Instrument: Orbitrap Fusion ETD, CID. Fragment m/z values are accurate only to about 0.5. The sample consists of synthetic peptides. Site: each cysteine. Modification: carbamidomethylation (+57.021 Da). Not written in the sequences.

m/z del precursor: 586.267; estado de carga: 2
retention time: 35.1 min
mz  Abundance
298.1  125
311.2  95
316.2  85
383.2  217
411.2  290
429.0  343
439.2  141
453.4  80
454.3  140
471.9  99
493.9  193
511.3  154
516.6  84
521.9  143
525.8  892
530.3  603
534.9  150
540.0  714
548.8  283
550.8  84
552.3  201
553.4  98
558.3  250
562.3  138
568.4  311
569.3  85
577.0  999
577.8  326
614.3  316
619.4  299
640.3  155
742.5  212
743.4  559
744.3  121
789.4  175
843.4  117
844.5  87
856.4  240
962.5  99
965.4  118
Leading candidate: EWIECAHGIG
How sure: near certain, 99%
Competing matches: -
Mods: only the fixed ones | Elemental formula: C51H74N14O16S | Calculated monoisotopic mass: 1170.5128 Da | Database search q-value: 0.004 | Measured neutral mass: 1170.519 Da | Cleavage: one end was not made by the enzyme | Residues the ladder does not order: H7-I9
Matched peaks: parent-H2O++ = 577.0, a4 = 530.3, y7 = 743.4, y8++ = 429.0, y6 = 614.3, b3-H2O = 411.2, b9++ = 548.8, b4 = 558.3, y8 = 856.4, y4 = 383.2, b6 = 789.4, y9++ = 521.9, y5 = 454.3, b2-H2O = 298.1, y7 isotope = 744.3, b8-H2O = 965.4, b2 = 316.2